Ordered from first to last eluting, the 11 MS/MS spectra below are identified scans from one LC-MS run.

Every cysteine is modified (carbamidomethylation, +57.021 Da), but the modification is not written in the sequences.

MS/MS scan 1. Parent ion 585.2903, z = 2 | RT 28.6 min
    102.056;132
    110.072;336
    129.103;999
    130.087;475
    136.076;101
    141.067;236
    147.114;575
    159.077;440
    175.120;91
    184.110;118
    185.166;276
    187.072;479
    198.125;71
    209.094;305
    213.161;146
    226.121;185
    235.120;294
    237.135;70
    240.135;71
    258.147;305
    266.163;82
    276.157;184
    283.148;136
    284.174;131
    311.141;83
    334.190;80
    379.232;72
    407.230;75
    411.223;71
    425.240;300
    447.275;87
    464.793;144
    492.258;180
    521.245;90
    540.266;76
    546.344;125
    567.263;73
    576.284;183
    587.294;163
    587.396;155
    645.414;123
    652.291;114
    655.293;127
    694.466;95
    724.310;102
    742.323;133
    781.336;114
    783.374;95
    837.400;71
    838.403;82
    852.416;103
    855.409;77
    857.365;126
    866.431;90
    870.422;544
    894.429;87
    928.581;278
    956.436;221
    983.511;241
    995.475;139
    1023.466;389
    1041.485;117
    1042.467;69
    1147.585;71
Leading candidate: GELSKDELEK plus a sodium ion in place of a proton (+21.982 Da), site not determined
How sure: probable
Neutral mass: 1168.566 Da
Fragment annotation: 129.103 [y1-H2O] | 147.114 [y1] | 870.422 [y7] | 187.072 [b2] | 130.087 [y1-NH3] | 159.077 [a2] | 1023.466 [b9] | 258.147 [b5 2+] | 983.511 [y8] | 276.157 [y2] | 576.284 [p-H2O 2+] | 492.258 [y8 2+] | 995.475 [a9] | 102.056 [imm. E] | 655.293 [y5] | 781.336 [b7] | 652.291 [b6] | 852.416 [y7-H2O] | 866.431 [a8] | 894.429 [b8]

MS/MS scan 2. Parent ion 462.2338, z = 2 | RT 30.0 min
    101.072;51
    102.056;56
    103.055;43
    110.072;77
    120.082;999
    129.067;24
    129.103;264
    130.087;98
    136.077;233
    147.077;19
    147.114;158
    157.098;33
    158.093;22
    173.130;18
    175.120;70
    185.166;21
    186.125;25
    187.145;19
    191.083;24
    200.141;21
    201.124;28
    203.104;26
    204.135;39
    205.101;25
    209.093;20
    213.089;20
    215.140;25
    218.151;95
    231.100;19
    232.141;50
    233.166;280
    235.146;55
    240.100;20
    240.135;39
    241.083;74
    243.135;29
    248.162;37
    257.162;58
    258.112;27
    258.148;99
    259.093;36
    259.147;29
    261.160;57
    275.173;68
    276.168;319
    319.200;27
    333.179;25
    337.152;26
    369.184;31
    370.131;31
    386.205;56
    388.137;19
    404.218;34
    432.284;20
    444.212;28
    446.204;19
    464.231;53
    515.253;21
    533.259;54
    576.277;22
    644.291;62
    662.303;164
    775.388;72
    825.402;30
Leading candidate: FLEEEQK with an M+1 precursor
How sure: confident
Elemental formula: C41H63N9O15; Theoretical neutral mass: 921.4444 Da; Neutral mass: 922.453 Da (M+1 peak); Order not shown by the fragments: none
Fragment annotation: 120.082 [imm. F] | 233.166 [a2] | 129.103 [y1-H2O] | 662.303 [y5] | 147.114 [y1] | 258.148 [y2-NH3] | 130.087 [y1-NH3] | 241.083 [int EE-H2O] | 775.388 [y6] | 275.173 [y2] | 644.291 [y5-H2O] | 257.162 [y2-H2O] | 261.160 [b2] | 386.205 [y3-H2O] | 102.056 [imm. E] | 533.259 [y4] | 101.072 [imm. Q] | 259.093 [int EE] | 404.218 [y3] | 243.135 [int LE] | 258.112 [int EQ] | 215.140 [int LE-CO] | 515.253 [y4-H2O] | 240.100 [int EQ-H2O] | 388.137 [int EEE] | 231.100 [int EE-CO]

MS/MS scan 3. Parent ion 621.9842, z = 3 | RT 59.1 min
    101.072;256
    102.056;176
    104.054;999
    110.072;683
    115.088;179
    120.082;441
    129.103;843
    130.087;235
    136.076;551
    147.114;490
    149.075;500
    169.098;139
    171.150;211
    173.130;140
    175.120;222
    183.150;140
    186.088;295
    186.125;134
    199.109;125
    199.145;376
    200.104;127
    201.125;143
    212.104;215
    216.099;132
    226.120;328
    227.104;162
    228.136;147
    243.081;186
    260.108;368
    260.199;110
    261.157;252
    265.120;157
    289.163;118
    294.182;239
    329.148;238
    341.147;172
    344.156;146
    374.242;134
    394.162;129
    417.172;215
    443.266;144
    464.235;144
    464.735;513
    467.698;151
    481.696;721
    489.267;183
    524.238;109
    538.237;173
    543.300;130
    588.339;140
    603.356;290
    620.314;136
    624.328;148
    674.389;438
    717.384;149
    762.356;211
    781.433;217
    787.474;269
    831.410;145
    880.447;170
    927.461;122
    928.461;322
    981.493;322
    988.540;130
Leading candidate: HSMHEPNELLAGGASAIK with an M+2 precursor
How sure: probable
Elemental formula: C79H128N24O26S; Theoretical neutral mass: 1860.9152 Da; Neutral mass: 1862.931 Da (M+2 peak); Order not shown by the fragments: H1-N7, G12-A16
Fragment annotation: 104.054 [imm. M] | 129.103 [y1-H2O] | 481.696 [b8 2+] | 110.072 [imm. H] | 147.114 [y1] | 674.389 [y8] | 186.088 [int AGG] | 603.356 [y7] | 787.474 [y9] | 130.087 [y1-NH3] | 417.172 [b7 2+] | 102.056 [imm. E] | 538.237 [b9 2+] | 341.147 [int EPN] | 201.125 [y4-NH3 2+] | 216.099 [int GAS] | 260.199 [y2]

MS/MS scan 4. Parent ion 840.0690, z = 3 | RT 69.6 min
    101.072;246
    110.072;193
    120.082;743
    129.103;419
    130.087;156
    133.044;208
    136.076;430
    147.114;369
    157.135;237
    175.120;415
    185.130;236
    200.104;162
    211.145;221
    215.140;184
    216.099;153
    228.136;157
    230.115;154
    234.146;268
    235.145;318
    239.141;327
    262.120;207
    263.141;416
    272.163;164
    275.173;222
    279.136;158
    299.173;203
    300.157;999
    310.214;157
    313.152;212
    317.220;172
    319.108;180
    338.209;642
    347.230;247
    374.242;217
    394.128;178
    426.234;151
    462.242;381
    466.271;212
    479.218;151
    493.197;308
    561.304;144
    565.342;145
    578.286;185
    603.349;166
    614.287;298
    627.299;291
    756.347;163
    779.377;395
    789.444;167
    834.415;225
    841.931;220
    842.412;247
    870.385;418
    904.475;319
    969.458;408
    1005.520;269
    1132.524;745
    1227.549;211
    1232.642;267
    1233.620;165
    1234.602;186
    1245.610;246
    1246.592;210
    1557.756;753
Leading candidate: ADIITGCTQPSQIYVNESNNHR with an M+1 precursor
How sure: probable
Elemental formula: C104H165N33O38S; Theoretical neutral mass: 2516.1714 Da; Neutral mass: 2517.185 Da (M+1 peak); Order not shown by the fragments: A1-I3, I4-Q9, P10-Q12, S18-H21
Fragment annotation: 300.157 [b3] | 1557.756 [y13] | 1132.524 [y9] | 136.076 [imm. Y] | 870.385 [y7] | 175.120 [y1] | 969.458 [y8] | 779.377 [y13 2+] | 627.299 [y5] | 1245.610 [y10] | 101.072 [imm. Q] | 834.415 [y14-H2O 2+] | 313.152 [int QPS] | 133.044 [imm. C(cam)] | 262.120 [y4-NH3 2+] | 110.072 [imm. H] | 319.108 [int TGC] | 272.163 [a3] | 756.347 [y6]

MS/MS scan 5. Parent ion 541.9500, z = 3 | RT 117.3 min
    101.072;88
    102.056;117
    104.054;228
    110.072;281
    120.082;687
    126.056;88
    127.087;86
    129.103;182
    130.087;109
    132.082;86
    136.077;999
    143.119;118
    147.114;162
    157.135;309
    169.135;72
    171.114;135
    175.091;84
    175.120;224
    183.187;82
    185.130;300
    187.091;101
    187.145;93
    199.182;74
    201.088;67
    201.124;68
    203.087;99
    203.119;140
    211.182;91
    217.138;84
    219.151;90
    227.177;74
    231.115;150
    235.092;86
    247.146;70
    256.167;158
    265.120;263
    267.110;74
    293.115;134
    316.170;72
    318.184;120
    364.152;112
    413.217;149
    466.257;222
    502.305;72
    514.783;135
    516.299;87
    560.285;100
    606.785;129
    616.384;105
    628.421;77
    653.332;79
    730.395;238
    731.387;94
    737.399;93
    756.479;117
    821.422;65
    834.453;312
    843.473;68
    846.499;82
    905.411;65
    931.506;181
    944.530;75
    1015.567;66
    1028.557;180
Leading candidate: YEAMLATIGLFHEK with an M+1 precursor
How sure: confident
Elemental formula: C75H115N17O21S; Theoretical neutral mass: 1621.8174 Da; Neutral mass: 1622.828 Da (M+1 peak); Order not shown by the fragments: Y1-E2, M4-L5, G9-L10, H12-E13
Fragment annotation: 136.077 [imm. Y] | 120.082 [imm. F] | 110.072 [imm. H] | 265.120 [a2] | 730.395 [y6] | 104.054 [imm. M] | 129.103 [y1-H2O] | 147.114 [y1] | 413.217 [y3] | 293.115 [b2] | 318.184 [int GLF] | 102.056 [imm. E] | 364.152 [b3] | 130.087 [y1-NH3] | 560.285 [y4] | 944.530 [y8] | 316.170 [int AML] | 843.473 [y7] | 1015.567 [y9]

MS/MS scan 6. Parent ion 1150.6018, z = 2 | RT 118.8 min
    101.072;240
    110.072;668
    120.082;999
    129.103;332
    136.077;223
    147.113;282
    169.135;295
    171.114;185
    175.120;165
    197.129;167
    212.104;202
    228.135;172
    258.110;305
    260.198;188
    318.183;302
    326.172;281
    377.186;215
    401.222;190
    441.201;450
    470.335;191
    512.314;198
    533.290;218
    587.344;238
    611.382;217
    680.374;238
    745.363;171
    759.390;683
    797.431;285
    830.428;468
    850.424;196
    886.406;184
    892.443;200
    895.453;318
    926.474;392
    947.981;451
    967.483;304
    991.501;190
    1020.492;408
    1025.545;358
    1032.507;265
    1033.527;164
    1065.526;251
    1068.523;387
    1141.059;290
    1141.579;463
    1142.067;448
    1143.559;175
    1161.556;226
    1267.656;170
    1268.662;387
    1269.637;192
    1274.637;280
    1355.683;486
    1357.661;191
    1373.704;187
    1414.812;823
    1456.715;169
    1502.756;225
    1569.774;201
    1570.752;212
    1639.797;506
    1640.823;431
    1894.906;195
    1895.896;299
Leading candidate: GLFTQIHEVIEHSQYQELK with an M+1 precursor
How sure: confident
Elemental formula: C104H159N27O32; Theoretical neutral mass: 2298.1644 Da; Neutral mass: 2299.189 Da (M+1 peak); Order not shown by the fragments: G1-L2, T4-I6, S13-Q14, Y15-E17
Fragment annotation: 120.082 [imm. F] | 110.072 [imm. H] | 1639.797 [y13] | 1355.683 [y11-H2O] | 1141.579 [p-NH3 2+] | 1020.492 [b17 2+] | 926.474 [b8] | 1068.523 [b18-NH3 2+] | 1268.662 [b11 isotope] | 1025.545 [b9] | 129.103 [y1-H2O] | 895.453 [y7] | 258.110 [int QE] | 318.183 [b3] | 797.431 [b7] | 147.113 [y1] | 1274.637 [y10] | 1032.507 [y8] | 101.072 [imm. Q] | 680.374 [y5] | 1161.556 [y9] | 1502.756 [y12] | 136.077 [imm. Y] | 991.501 [y16 2+] | 401.222 [b4-H2O] | 260.198 [y2] | 1373.704 [y11] | 171.114 [b2] | 1143.559 [y9-H2O] | 1267.656 [b11]

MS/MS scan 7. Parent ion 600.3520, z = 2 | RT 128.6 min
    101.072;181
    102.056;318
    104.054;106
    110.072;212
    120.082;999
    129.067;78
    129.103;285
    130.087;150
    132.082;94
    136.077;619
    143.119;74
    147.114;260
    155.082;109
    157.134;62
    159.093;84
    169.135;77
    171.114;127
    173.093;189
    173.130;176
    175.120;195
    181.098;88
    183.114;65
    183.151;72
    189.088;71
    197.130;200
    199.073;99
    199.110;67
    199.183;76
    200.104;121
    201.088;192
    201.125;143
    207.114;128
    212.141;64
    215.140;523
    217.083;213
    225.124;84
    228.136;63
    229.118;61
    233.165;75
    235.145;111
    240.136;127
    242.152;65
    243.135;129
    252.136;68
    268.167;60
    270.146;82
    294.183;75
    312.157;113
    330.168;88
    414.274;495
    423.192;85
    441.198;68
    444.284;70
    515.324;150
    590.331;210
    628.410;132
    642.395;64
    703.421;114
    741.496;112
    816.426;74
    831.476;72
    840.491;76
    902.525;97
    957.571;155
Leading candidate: ELSELLTPGLK
How sure: confident
Elemental formula: C54H94N12O18; Theoretical neutral mass: 1198.6809 Da; Neutral mass: 1198.689 Da; Order not shown by the fragments: E1-L2, P8-L10
Fragment annotation: 215.140 [a2] | 414.274 [y4] | 102.056 [a1] | 129.103 [y1-H2O] | 147.114 [y1] | 957.571 [y9] | 515.324 [y5] | 130.087 [y1-NH3] | 628.410 [y6] | 243.135 [b2] | 312.157 [b3-H2O] | 741.496 [y7] | 330.168 [b3] | 225.124 [b2-H2O] | 441.198 [b4-H2O] | 268.167 [int PGL]

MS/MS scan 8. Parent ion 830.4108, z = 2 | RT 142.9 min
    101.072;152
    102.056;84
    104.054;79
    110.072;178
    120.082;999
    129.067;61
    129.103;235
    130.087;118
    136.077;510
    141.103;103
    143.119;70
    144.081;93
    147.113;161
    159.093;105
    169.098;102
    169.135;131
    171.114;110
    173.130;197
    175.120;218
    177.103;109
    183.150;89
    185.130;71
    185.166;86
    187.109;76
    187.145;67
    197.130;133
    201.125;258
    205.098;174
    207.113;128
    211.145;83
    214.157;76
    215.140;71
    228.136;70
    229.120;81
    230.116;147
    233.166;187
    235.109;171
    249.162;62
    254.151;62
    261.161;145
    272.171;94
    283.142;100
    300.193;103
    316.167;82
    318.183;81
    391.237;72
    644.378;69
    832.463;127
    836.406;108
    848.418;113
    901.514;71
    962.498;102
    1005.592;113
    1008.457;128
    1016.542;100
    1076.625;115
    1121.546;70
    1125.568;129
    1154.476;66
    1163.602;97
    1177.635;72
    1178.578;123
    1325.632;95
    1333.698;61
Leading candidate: FSVFGLGDSQYWPR with an M+1 precursor
How sure: confident
Elemental formula: C79H107N19O21; Theoretical neutral mass: 1657.7889 Da; Neutral mass: 1658.807 Da (M+1 peak); Order not shown by the fragments: F1-S2, G7-D8, S9-W12
Fragment annotation: 120.082 [imm. F] | 136.077 [imm. Y] | 175.120 [y1] | 235.109 [b2] | 101.072 [imm. Q] | 207.113 [a2] | 1008.457 [y8] | 1178.578 [y10] | 836.406 [y6] | 159.093 [imm. W] | 1325.632 [y11] | 272.171 [y2] | 316.167 [b3-H2O] | 318.183 [int FGL] | 1121.546 [y9] | 228.136 [int GLG]

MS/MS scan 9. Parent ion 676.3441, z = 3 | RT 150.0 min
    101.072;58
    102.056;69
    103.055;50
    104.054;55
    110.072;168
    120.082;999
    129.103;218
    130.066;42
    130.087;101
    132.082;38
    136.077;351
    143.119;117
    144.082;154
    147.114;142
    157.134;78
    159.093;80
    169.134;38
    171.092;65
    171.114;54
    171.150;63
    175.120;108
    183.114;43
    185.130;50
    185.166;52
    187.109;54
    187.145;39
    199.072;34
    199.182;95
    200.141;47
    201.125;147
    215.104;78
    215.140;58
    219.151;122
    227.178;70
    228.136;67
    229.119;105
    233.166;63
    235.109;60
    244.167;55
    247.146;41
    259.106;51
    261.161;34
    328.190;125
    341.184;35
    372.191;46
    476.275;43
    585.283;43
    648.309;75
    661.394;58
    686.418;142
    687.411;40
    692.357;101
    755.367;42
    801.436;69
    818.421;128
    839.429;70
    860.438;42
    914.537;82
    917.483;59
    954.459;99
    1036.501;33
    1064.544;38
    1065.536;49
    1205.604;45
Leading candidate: GSNLINDTFFVGINNWSK with an M+1 precursor
How sure: probable
Elemental formula: C92H136N24O28; Theoretical neutral mass: 2024.9956 Da; Neutral mass: 2026.010 Da (M+1 peak); Order not shown by the fragments: G1-N3, I5-F9, G12-I13, N14-S17
Fragment annotation: 120.082 [imm. F] | 129.103 [y1-H2O] | 147.114 [y1] | 818.421 [y7] | 130.087 [y1-NH3] | 159.093 [imm. W] | 648.309 [y5] | 917.483 [y8] | 259.106 [b3] | 372.191 [b4] | 1064.544 [y9]

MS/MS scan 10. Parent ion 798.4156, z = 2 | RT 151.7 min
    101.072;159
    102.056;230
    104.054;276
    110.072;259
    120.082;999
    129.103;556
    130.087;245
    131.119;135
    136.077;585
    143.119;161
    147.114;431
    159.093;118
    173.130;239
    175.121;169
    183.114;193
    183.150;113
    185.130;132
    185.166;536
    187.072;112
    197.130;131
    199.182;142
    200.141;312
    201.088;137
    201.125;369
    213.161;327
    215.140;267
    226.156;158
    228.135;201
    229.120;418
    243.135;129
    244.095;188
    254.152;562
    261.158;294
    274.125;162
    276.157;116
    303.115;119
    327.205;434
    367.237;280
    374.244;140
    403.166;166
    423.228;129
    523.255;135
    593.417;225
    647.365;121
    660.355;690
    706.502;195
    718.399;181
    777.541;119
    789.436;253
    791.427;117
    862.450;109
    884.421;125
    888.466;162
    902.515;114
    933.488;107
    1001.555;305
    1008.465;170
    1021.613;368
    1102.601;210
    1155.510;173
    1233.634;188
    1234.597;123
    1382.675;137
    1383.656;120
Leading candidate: LVNLFDQLENFDK with an M+1 precursor
How sure: confident
Elemental formula: C73H111N17O23; Theoretical neutral mass: 1593.8039 Da; Neutral mass: 1594.817 Da (M+1 peak); Order not shown by the fragments: L1-V2, L4-F5, D6-E9, N10-D12
Fragment annotation: 120.082 [imm. F] | 129.103 [y1-H2O] | 185.166 [a2] | 327.205 [b3] | 147.114 [y1] | 213.161 [b2] | 130.087 [y1-NH3] | 102.056 [imm. E] | 1008.465 [y8] | 101.072 [imm. Q] | 1382.675 [y11] | 523.255 [y4]

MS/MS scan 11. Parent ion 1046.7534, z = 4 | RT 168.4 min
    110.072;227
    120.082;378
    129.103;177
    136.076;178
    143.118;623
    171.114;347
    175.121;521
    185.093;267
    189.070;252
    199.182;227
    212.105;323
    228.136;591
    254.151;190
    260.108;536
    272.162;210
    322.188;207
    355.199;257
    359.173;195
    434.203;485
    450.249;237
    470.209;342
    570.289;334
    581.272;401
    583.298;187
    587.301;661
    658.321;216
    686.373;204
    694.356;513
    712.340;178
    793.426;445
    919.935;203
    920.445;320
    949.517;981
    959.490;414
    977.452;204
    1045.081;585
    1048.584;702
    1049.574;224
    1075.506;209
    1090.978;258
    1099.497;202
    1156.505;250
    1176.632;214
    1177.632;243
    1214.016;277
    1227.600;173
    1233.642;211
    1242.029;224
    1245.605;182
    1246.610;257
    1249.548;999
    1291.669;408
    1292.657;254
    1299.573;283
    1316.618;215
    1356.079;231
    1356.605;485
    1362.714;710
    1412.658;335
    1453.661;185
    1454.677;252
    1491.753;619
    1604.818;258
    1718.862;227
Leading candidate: GITTGGTPNFLDAILNVADDQDDSQGLHNQDSWVHQFR with an M+2 precursor
How sure: probable
Elemental formula: C180H269N53O63; Theoretical neutral mass: 4180.9475 Da; Neutral mass: 4182.984 Da (M+2 peak); Order not shown by the fragments: G1-I2, T4-A13, N16-V17, D20-D22, S24-L27, N29-D31, S32-W33
Fragment annotation: 1249.548 [y21 2+] | 587.301 [y4] | 143.118 [a2] | 175.121 [y1] | 959.490 [y7] | 120.082 [imm. F] | 171.114 [b2] | 1412.658 [y24 2+] | 570.289 [b7-H2O] | 1299.573 [y10-NH3] | 1214.016 [y20 2+] | 355.199 [b4-H2O] | 1246.610 [b13 isotope] | 1454.677 [y11 isotope] | 1156.505 [y19 2+] | 450.249 [y3] | 1356.079 [y23 2+] | 110.072 [imm. H] | 658.321 [int PNFLDA] | 1316.618 [y10] | 272.162 [b3] | 322.188 [y2] | 686.373 [y5] | 977.452 [y16 2+] | 919.935 [y15 2+] | 359.173 [int PNF] | 254.151 [b3-H2O] | 1453.661 [y11] | 1245.605 [b13] | 1227.600 [b13-H2O]

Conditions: The analysed material came from Candida albicans. Sample conditions: material: isolated mitochondria; extract: FASP trypsin digest. The sample was digested using trypsin. Instrument: LTQ Orbitrap Elite (fragmentation by HCD).